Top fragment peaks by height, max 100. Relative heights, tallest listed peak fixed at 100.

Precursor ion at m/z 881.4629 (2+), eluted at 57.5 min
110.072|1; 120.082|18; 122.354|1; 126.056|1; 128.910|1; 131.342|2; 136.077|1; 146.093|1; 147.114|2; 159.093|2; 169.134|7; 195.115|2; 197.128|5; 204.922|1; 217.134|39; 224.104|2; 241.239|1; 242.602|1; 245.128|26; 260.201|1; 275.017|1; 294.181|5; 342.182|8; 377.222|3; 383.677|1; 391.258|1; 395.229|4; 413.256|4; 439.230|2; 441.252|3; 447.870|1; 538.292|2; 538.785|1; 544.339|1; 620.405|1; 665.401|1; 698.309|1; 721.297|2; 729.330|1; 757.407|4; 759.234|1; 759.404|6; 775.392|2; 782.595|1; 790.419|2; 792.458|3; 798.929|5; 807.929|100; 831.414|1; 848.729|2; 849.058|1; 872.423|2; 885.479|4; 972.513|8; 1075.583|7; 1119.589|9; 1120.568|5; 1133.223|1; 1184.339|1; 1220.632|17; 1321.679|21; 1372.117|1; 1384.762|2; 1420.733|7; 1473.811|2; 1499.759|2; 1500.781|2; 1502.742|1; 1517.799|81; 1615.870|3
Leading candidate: FPPVTTFSGYLLYRT - 99%
Error: -1.4 ppm
Matched intensity: 82%
Backbone bonds with an ion: 10 of 14
Protein match: Multimerin-1 (MMRN1, Q13201)
Protein positions: 1214-1228
Precursor neutral mass: 1760.911 Da
Explained peaks:
807.929  y14²⁺
1517.799  y13
217.134  a2
245.128  b2
1321.679  y11
120.082  immonium F
1220.632  y10
1119.589  y9
972.513  y8
342.182  b3
1420.733  y12
169.134  internal-PV-CO
759.404  y13²⁺
294.181  internal-PPV
798.929  y14-H2O²⁺
197.128  internal-PV
413.256  a4
395.229  internal-PPVT
885.479  y7
441.252  b4
790.419  b7
1500.781  y13-NH3
439.230  y3
665.401  y5
136.077  immonium Y

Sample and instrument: The sample was taken from Homo sapiens. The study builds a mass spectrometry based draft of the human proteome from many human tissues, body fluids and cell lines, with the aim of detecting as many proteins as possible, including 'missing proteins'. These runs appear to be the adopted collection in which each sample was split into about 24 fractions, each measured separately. Fragmentation type: HCD.